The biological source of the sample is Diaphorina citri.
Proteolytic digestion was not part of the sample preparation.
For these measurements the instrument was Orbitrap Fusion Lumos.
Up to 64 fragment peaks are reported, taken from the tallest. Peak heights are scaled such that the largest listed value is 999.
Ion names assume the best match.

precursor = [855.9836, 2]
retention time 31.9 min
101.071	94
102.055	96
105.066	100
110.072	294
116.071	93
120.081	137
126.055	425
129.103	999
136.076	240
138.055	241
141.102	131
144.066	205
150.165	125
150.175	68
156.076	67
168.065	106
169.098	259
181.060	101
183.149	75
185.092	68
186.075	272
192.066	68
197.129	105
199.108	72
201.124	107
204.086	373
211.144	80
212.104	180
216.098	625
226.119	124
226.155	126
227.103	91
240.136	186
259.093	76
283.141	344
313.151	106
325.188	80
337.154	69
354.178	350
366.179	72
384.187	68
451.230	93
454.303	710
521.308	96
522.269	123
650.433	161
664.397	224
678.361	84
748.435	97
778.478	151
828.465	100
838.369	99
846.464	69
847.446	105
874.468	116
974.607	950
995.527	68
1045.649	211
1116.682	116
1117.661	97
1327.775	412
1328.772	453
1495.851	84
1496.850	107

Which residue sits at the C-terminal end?
Lysine, i.e. K.

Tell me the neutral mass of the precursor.
1709.953 Da = 2 × (m/z − 1.00728).

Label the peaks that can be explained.
454.303: y4+
650.433: y6+
778.478: y8+
974.607: y10+
1045.649: y11+
1116.682: y12+
1327.775: y14+
664.397: y14++
1495.851: y16+
748.435: y16++
216.098: b2+
313.151: b3+
384.187: b4+
129.103: y1-H2O+
366.179: b4-H2O+
226.119: internal GAP
240.136: internal AAP
283.141: internal APN
325.188: internal APVG
354.178: internal APNA
451.230: internal PAPNA
521.308: internal PVGAPV
522.269: internal PAPNAA
101.071: immonium Q
1328.772: y14+ iso1
1496.850: y16+ iso1

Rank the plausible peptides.
SQPAPNAAPVGAPVPPLK [almost certain]